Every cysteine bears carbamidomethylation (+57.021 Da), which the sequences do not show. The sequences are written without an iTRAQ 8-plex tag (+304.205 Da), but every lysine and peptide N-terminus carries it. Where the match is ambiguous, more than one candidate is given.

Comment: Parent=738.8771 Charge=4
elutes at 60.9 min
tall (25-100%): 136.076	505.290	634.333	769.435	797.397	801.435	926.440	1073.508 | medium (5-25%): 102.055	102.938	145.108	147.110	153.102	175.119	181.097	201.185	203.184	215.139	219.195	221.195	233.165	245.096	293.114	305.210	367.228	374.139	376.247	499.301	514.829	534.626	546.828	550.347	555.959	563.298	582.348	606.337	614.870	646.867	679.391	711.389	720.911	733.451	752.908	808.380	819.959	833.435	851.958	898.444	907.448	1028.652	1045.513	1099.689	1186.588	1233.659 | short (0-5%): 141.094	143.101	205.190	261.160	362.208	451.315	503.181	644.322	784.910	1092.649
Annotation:
y1 +R	175.119
y5	563.298
y7 +PK	1092.649
y7++	546.828
y8++ +A	582.348
y9++ +E	646.867
y10++ +E	711.389
y11++ +M[Oxidation]	784.910
y12++ +P	833.435
y12+++	555.959
b1 +A	376.247
b2 +E	505.290
b3 +E	634.333
b4 +Y	797.397
b5 +E	926.440
b6 +F	1073.508
b7 +L	1186.588
y5-CH4SO	499.301
y7-CH4SO	1028.652
y7-CH4SO++	514.829
y8-CH4SO	1099.689
y8-CH4SO++	550.347
y9-CH4SO++	614.870
y10-CH4SO++	679.391
y11-CH4SO++	752.908
y12-CH4SO++	801.435
a3	606.337
a5	898.444
a6	1045.513
internal LT	215.139
internal FL-CO	233.165
internal PM[Oxidation]	245.096
internal FL	261.160
internal EY	293.114
internal FLT	362.208
internal PM[Oxidation]E	374.139
internal PM[Oxidation]EE	503.181
imm E	102.055
imm Y	136.076
intact tag	305.210
Peptide candidates:
1) AEEYEFLTPM[Oxidation]EEAPKGM[Oxidation]LAR | 99%
Calculated monoisotopic mass: 2951.4870 Da
Precursor mass error: -2.6 ppm
Backbone bonds with an ion: 15 of 19
Precursor neutral mass: 2951.479 Da
Residues the ladder does not order: P14-K15, G16-A19

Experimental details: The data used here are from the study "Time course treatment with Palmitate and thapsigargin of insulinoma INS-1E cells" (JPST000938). Material from Rattus rattus was analysed. Sample details: material: INS-1E insulinoma cells; strain: INS-1E. Digestion protease: trypsin. Fragment spectra were generated by HCD and measured on LTQ Orbitrap Velos.